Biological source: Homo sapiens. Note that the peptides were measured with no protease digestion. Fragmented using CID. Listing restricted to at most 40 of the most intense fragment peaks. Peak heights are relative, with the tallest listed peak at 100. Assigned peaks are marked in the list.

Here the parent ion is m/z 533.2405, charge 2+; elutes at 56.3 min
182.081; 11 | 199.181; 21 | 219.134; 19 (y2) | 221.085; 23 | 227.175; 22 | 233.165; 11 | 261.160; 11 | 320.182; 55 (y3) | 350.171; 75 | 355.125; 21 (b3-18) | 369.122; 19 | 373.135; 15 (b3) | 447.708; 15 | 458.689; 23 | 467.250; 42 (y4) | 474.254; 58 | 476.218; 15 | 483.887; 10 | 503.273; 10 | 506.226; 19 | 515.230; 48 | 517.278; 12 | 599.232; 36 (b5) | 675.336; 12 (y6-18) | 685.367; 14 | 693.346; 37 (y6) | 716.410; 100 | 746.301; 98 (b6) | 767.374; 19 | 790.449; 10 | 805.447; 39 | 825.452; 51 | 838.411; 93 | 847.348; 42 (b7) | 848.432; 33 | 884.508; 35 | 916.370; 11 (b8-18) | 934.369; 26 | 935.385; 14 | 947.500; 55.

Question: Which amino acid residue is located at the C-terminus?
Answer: L/I = leucine or isoleucine.

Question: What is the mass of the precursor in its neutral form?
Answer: 1064.466 Da, calculated as (m/z − 1.00728) × 2.

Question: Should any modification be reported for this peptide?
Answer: Nope.

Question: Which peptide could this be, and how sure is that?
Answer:
1. EENPEFTSL: near certain, 99%

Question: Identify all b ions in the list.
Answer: b3, b5, b6 and b7.

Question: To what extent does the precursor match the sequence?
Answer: Calculated m/z 533.2404 implies an error of +0.2 ppm.